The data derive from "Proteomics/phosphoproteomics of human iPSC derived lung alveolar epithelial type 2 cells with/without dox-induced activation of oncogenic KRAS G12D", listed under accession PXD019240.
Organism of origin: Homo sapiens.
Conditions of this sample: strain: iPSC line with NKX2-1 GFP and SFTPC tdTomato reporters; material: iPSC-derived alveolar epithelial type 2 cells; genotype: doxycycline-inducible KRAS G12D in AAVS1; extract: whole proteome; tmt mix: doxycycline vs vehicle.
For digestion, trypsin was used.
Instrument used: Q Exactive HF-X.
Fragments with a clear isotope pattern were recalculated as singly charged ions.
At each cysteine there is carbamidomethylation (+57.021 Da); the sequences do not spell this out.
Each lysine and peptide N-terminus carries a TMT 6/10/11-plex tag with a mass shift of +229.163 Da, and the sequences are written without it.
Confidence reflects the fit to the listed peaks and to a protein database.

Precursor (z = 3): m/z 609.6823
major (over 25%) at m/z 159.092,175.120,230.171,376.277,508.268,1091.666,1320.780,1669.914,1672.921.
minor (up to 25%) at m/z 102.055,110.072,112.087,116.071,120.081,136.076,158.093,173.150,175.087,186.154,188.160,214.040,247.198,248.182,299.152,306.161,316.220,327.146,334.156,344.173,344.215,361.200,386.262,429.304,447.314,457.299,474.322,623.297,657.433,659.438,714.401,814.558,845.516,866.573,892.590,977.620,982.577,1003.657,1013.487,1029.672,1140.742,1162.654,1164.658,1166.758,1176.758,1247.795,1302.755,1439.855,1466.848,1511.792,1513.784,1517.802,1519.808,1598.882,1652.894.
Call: NIKYNLDFWR
Reliability: near certain
Also possible: none close
Monoisotopic mass: 1826.0245 Da
Mass error: +0.3 ppm
Backbone bonds with an ion: 9 of 9
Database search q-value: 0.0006
Source protein: GDP-L-fucose synthase (GFUS, Q13630)
Taxon: Homo sapiens
Precursor neutral mass: 1826.025 Da
Peaks accounted for: 175.12 -> y1, 361.20 -> y2, 508.27 -> y3, 623.30 -> y4, 1013.49 -> y7, 344.22 -> b1, 457.30 -> b2, 814.56 -> b3, 977.62 -> b4, 1091.67 -> b5, 1466.85 -> b8, 158.09 -> y1-NH3, 344.17 -> y2-NH3, 1302.76 -> b7-NH3, 316.22 -> a1, 429.30 -> a2, 112.09 -> immonium R-NH3, 120.08 -> immonium F, 136.08 -> immonium Y, 159.09 -> immonium W, 230.17 -> tag ion